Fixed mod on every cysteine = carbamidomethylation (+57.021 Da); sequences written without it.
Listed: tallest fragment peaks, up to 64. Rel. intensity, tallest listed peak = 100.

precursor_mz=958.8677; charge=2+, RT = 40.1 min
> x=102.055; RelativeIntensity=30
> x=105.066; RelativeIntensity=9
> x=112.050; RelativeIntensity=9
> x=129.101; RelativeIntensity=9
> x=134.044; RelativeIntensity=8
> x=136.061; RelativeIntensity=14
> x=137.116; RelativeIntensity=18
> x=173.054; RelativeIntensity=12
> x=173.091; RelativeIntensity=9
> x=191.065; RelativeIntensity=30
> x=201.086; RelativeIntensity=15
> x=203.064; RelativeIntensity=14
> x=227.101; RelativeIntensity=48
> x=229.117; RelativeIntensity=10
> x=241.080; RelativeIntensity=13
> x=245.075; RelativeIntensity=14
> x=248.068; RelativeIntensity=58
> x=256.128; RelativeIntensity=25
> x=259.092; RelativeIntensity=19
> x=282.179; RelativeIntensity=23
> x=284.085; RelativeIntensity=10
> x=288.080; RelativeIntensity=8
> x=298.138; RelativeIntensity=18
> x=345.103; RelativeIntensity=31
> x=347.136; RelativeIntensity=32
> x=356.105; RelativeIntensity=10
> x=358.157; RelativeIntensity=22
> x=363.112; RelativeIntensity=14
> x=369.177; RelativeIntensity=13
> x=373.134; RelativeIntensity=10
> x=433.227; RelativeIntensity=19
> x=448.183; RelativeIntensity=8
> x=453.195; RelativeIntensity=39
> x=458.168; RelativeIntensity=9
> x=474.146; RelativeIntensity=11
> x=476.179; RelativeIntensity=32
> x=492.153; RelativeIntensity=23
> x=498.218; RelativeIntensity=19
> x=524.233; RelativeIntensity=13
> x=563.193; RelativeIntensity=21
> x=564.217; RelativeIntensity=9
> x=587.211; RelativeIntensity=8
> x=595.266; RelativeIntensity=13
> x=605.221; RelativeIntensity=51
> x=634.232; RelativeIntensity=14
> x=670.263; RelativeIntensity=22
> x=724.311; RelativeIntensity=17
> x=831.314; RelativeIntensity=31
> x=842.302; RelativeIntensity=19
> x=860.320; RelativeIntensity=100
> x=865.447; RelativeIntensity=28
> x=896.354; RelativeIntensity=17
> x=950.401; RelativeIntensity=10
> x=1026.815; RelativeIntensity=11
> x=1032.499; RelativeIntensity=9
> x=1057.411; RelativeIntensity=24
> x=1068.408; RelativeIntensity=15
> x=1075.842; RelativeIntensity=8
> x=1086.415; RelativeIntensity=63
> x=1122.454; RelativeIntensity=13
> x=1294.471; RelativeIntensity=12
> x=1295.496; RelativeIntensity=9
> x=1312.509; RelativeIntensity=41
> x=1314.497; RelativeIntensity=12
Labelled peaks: 134.044 y1 +D | 191.065 y2 +G | 363.112 y4 +GD | 492.153 y5 +E | 563.193 y6 +A | 634.232 y7 +A | 860.320 y9 +PE | 1086.415 y11 +PE | 1312.509 y13 +PE | 248.068 b2 +SC | 347.136 b3 +V | 476.179 b4 +E | 605.221 b5 +E | 831.314 b7 +PE | 1057.411 b9 +PE | 173.054 y2-H2O | 288.080 y3-H2O | 345.103 y4-H2O | 474.146 y5-H2O | 1068.408 y11-H2O | 458.168 b4-H2O | 587.211 b5-H2O | 448.183 a4 | 173.091 int EA-CO | 201.086 int EA | 227.101 int EP | 229.117 int VE | 241.080 int EE-H2O | 259.092 int EE | 298.138 int PEA | 358.157 int VEE | 369.177 int PEAA | 373.134 int AEGD | 453.195 int EPEP | 498.218 int PEAAE | 524.233 int PEPEA | 595.266 int PEPEAA | 102.055 E immonium
Possible identities:
1. SCVEEPEPEPEAAEGDGD | 99%
Mods: only the fixed ones | Chemical formula: C76H113N19O37S | Error: -3.0 ppm | Share of listed intensity explained: 72% | Bonds covered: 12 of 17 | From protein: Hepatoma-derived growth factor (HDGF, P51858) | Protein positions: 107-124 | Species: Homo sapiens | Neutral mass: 1915.721 Da | Order not fixed by the main ion series: S1-C2, P6-E7, P8-E9, P10-E11, G15-D16

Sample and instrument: The sample comes from Homo sapiens. Sample details: extract: whole proteome; method: triplex SILAC (light/medium/heavy), basic reversed-phase fractionation, Q Exactive; silac mix: light lenalidomide 1 uM, medium lenalidomide 10 uM, heavy DMSO; fraction: A. Fragmentation technique: HCD.